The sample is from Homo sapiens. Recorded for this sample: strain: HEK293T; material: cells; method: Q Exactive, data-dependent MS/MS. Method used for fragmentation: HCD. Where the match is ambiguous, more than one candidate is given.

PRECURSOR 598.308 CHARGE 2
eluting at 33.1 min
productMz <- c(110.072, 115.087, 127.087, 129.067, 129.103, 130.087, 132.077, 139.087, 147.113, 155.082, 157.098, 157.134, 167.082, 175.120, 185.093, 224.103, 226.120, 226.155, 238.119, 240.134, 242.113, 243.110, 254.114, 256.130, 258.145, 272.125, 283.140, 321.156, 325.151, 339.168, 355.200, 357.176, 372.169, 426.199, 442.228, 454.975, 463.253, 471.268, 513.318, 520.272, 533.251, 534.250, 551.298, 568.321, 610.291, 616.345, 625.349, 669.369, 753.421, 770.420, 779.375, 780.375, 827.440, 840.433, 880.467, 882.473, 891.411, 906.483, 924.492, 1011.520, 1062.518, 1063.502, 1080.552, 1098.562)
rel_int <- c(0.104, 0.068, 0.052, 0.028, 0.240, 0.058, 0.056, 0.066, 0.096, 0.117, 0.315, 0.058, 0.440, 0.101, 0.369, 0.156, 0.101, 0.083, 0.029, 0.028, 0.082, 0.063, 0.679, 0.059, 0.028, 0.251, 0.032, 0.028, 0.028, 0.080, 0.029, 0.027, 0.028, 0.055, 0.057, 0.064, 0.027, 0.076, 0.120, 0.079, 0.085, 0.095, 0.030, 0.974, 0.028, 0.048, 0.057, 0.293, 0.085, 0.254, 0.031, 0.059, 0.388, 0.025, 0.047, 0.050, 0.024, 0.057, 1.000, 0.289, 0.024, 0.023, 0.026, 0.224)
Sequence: PSSPGTTPPQAR
Certainty: firm
Modifications: none
Molecular formula: C50H82N16O18
Share of listed intensity explained: 75%
Bonds covered: 9 of 11
From protein: Chromatin assembly factor 1 subunit B (CHAF1B, Q13112)
Precursor neutral mass: 1194.601 Da
Peaks accounted for: PG-CO internal at 127.087, PG internal at 155.082, a2 at 157.098, b2-H2O at 167.082, y1 at 175.120, b2 at 185.093, SPG-H2O internal at 224.103, PQ internal at 226.120, PGT-H2O internal at 238.119, SPG internal at 242.113, b3-H2O at 254.114, PGT internal at 256.130, b3 at 272.125, PGTT internal at 357.176, b5 at 426.199, y4 at 471.268, y5-NH3 at 551.298, y5 at 568.321, b7-H2O at 610.291, y6 at 669.369, y7 at 770.420, y8 at 827.440, y9-H2O at 906.483, y9 at 924.492, y10 at 1011.520, y11-H2O at 1080.552, y11 at 1098.562